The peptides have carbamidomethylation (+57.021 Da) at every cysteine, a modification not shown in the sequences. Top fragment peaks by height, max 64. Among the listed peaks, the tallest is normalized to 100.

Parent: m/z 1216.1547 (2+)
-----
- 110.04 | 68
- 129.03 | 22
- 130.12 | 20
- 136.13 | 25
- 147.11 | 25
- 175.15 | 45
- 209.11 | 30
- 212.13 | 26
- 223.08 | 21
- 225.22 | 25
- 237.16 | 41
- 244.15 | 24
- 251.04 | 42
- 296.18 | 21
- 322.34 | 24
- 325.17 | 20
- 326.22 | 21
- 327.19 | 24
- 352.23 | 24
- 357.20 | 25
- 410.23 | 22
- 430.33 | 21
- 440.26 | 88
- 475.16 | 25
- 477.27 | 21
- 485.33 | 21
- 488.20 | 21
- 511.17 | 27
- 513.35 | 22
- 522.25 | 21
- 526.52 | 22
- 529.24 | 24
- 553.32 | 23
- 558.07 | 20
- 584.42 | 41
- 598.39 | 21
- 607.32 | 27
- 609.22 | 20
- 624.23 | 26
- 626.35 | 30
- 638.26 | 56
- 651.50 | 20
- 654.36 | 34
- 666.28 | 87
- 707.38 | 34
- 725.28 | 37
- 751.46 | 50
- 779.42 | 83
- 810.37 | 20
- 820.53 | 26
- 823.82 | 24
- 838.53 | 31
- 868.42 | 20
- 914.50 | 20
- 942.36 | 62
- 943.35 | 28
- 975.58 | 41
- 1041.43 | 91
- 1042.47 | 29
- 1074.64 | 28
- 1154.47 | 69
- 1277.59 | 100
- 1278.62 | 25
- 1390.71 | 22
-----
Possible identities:
1. GDDGLAHLYVLPPQSTLTIHVGK, very strong, 99%
Modifications: none; Molecular formula: C110H175N29O33; Mass error: +1.7 ppm; Share of listed intensity explained: 49%; Bond coverage: 12 of 22; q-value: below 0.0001; Neutral mass: 2430.295 Da; Stretches of unproven order: G1-A6, P13-S15, T16-L17, H20-G22
Annotation:
immonium H: 110.04
y1-H2O: 129.03
immonium Y: 136.13
y1: 147.11
b4-H2O: 327.19
y4: 440.26
b6-H2O: 511.17
b6: 529.24
y5: 553.32
b12++: 626.35
a7: 638.26
y6: 654.36
b7: 666.28
b8: 779.42
y8: 868.42
b9: 942.36
b9 iso1: 943.35
b10: 1041.43
b10 iso1: 1042.47
b11: 1154.47
y12: 1277.59
y12 iso1: 1278.62
y13: 1390.71

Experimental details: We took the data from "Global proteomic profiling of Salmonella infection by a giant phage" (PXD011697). organism=Salmonella phage SPN3US. Sample details: material: cells; medium: M9CA medium with glucose. Protein cleavage by trypsin. Spectra from Orbitrap Fusion Lumos. Low-resolution MS/MS; allow 0.5 m/z on fragment masses.